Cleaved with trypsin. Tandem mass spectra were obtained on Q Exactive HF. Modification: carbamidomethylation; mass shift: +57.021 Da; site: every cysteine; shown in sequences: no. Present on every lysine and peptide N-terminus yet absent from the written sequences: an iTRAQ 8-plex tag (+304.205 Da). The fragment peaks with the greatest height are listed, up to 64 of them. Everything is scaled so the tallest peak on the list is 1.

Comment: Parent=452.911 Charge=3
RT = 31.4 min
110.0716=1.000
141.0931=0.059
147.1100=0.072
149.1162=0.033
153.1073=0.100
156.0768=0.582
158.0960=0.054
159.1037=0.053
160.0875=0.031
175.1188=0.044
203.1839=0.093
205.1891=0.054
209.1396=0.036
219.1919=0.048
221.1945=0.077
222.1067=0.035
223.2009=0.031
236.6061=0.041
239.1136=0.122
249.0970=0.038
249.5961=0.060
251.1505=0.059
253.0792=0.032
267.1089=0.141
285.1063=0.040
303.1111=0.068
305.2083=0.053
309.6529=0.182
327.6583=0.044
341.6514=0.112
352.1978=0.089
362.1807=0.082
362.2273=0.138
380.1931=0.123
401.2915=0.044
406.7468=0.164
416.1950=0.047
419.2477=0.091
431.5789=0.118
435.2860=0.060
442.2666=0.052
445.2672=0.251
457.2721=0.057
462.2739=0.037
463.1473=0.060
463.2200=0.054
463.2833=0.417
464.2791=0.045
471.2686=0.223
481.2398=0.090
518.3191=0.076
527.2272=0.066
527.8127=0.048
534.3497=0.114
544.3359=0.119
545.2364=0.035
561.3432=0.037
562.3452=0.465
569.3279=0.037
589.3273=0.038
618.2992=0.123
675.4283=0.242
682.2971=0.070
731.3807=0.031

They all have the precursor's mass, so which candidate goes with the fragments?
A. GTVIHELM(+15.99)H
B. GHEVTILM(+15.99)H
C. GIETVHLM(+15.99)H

It's A: GTVIHELM(+15.99)H.

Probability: 0.99
Labelled peaks:
- imm(H), 110.0716
- y1, 156.0768
- y2-CH4SO, 239.1136
- internal HE-H2O, 249.0970
- internal IH, 251.1505
- internal HE, 267.1089
- y2, 303.1111
- y5-CH4SO 2+, 309.6529
- y5 2+, 341.6514
- y3-CH4SO, 352.1978
- internal IHE-H2O, 362.1807
- b1, 362.2273
- internal IHE, 380.1931
- b5 2+, 406.7468
- y3, 416.1950
- parent-CH4SO 3+, 431.5789
- a2, 435.2860
- b2-H2O, 445.2672
- b2, 463.2833
- b6 2+, 471.2686
- y4-CH4SO, 481.2398
- y4-H2O, 527.2272
- b7 2+, 527.8127
- a3, 534.3497
- b3-H2O, 544.3359
- y4, 545.2364
- b3, 562.3452
- y5-CH4SO, 618.2992
- b4, 675.4283
- y5, 682.2971
- y6-CH4SO, 731.3807